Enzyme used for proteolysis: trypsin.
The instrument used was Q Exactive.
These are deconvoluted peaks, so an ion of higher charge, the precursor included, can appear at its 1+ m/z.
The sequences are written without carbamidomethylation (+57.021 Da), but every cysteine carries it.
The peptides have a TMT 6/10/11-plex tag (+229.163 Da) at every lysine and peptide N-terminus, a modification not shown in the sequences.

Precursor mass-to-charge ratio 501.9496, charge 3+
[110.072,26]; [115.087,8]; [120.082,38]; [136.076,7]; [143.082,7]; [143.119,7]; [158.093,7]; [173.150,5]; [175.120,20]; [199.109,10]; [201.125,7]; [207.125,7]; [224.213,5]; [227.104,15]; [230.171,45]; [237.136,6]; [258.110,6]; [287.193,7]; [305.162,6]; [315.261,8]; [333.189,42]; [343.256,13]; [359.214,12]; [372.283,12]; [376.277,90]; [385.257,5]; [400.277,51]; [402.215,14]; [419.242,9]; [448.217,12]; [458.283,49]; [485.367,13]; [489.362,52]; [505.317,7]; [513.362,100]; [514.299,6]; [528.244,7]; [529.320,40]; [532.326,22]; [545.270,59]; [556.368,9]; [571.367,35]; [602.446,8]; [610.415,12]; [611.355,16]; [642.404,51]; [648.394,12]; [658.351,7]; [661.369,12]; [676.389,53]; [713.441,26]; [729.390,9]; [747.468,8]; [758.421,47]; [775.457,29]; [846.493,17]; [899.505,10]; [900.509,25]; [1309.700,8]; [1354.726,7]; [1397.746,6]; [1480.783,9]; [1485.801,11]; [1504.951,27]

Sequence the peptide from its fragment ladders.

The precursor's neutral mass is 1502.827 Da, given m/z 501.9496 and charge 3+.

y series | from C-terminus | start H2O + H+ (19.018):
y1 175.120: +156.102 = R
y3 333.189: +158.069 = possibly A + S, or G + T (order not shown)
y4 448.217: +115.028 = D
y5 545.270: +97.053 = P
y6 658.351: +113.081 = L/I
y7 729.390: +71.039 = A
Spacing between the final y ion and MH+: 774.44 = a stretch of undetermined residues

Take a proton (1.007) as the start and read the b series from the N-terminus:
b1 343.256: +342.249 = L/I with the terminal +229.16
b2 458.283: +115.027 = D
b3 529.320: +71.037 = A
b4 676.389: +147.069 = F
b5 775.457: +99.068 = V
b6 846.493: +71.036 = A

What the steps support is LDAFVALPD[gap 158.069]R; they leave the rest open. I and L are not distinguished.

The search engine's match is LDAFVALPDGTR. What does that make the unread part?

Gap 158.069 -> GT (158.069)
The whole peptide comes to 1502.830 Da, against 1502.827 measured.

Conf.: 0.99
Fragment assignments: 120.082: immonium F, 158.093: y1-NH3+, 175.120: y1+, 230.171: tag ion, 315.261: a1+, 333.189: y3+, 343.256: b1+, 448.217: y4+, 458.283: b2+, 528.244: y5-NH3+, 529.320: b3+, 545.270: y5+, 648.394: a4+, 658.351: y6+, 676.389: b4+, 729.390: y7+, 775.457: b5+, 846.493: b6+